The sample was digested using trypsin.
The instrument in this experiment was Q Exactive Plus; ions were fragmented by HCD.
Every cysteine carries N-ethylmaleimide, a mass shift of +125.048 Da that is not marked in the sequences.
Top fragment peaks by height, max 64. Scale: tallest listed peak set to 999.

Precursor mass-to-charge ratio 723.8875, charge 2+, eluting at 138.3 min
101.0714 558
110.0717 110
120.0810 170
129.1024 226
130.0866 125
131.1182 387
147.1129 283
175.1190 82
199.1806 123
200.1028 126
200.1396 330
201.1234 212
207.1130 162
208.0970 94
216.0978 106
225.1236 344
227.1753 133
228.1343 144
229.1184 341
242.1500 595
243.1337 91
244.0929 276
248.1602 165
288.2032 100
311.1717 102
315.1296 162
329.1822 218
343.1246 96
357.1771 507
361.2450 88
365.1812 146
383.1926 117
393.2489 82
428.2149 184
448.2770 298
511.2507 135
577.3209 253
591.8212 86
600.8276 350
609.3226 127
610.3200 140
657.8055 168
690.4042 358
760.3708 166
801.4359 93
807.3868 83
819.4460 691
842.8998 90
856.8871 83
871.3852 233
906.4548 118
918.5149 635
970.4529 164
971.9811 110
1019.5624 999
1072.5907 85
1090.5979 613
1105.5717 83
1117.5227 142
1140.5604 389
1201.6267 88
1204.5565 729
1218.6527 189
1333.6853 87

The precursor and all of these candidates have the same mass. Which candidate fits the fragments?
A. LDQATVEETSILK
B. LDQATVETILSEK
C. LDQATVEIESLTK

C: LDQATVEIESLTK. Totals of matched b and y ions: 11 for A, 11 for B and 15 for C.

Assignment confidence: 99%
Peak annotations:
- y(9), 1019.5624
- y(7), 819.4460
- y(8), 918.5149
- y(10), 1090.5979
- Q immonium, 101.0714
- b(3), 357.1771
- y(6), 690.4042
- y(11)-H2O 2+, 600.8276
- internal EI-H2O, 225.1236
- b(2), 229.1184
- y(4), 448.2770
- y(1), 147.1129
- internal DQ, 244.0929
- y(5), 577.3209
- y(1)-H2O, 129.1024
- a(3), 329.1822
- a(2), 201.1234
- y(11), 1218.6527
- b(4), 428.2149
- y(2), 248.1602
- internal DQA, 315.1296
- b(6)-H2O, 610.3200
- b(5)-H2O, 511.2507
- internal QA, 200.1028
- y(1)-NH3, 130.0866
- internal DQ-CO, 216.0978
- y(7)-H2O, 801.4359
- internal EI, 243.1337
- y(3), 361.2450
- y(11)-NH3, 1201.6267
- y(12), 1333.6853
- y(10)-H2O, 1072.5907
Looks chimeric with: IQSFVM(ox)DTDFVK, charge 2, m/z 723.35; its peaks: b(2) 242.1500, y(3) 393.2489, y(5) 609.3226, y(7) 871.3852, y(8) 970.4529, y(9) 1117.5227, y(10) 1204.5565